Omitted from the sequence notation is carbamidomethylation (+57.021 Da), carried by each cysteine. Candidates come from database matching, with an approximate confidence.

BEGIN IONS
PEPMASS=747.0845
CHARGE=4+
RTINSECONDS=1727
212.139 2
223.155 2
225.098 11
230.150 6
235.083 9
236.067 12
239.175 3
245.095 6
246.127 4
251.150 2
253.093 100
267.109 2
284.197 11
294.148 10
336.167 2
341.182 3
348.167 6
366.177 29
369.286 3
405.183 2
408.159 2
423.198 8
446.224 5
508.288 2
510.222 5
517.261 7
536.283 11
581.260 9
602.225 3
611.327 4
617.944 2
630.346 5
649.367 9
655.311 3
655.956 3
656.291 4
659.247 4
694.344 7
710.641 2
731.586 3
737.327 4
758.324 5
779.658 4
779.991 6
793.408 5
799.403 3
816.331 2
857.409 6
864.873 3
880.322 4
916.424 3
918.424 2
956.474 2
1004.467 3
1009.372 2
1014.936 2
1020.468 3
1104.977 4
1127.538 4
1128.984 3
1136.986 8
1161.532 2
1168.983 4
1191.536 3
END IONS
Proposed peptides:
1. DHIGIIPM[Oxidation]YHGYDEHGNYYIASEM[Oxidation]K - very high, 99%
PTMs: oxidation on M8 and oxidation on M24 | Precursor mass error: -0.7 ppm | Explained intensity: 78% | Cleavages seen: 13 of 24 | From protein: asparagine synthase (glutamine-hydrolyzing) (asnB, B6EHL2) | Protein positions: 139-163 | Measured neutral mass: 2984.309 Da
Ions assigned: 294.15 y2, 510.22 y4, 581.26 y5, 694.34 y6, 857.41 y7, 1020.47 y8, 1191.54 y10, 1168.98 y19^2+, 779.66 y19^3+, 253.09 b2, 366.18 b3, 423.20 b4, 536.28 b5, 649.37 b6, 617.94 b16^3+, 655.96 b17^3+, 230.15 y2-CH4SO, 446.22 y4-CH4SO, 517.26 y5-CH4SO, 630.35 y6-CH4SO, 793.41 y7-CH4SO, 956.47 y8-CH4SO, 1127.54 y10-CH4SO, 656.29 y11-NH3^2+, 1136.99 y19-CH4SO^2+, 235.08 b2-H2O, 348.17 b3-H2O, 405.18 b4-H2O, 225.10 a2, 508.29 a5, 223.16 int HI-CO, 245.10 int PM[Oxidation], 251.15 int HI, 267.11 int EH, 284.20 int IGI, 408.16 int PM[Oxidation]Y, 779.99 y19^3+ isotope

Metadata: Sampled organism(s): Aliivibrio salmonicida LFI1238. Conditions of this sample: strain: LFI1238; medium: minimal medium with 1% beta-chitin as sole carbon source; time: mid-exponential phase. enzyme=trypsin. The spectra come from Q Exactive, and fragmentation was by HCD.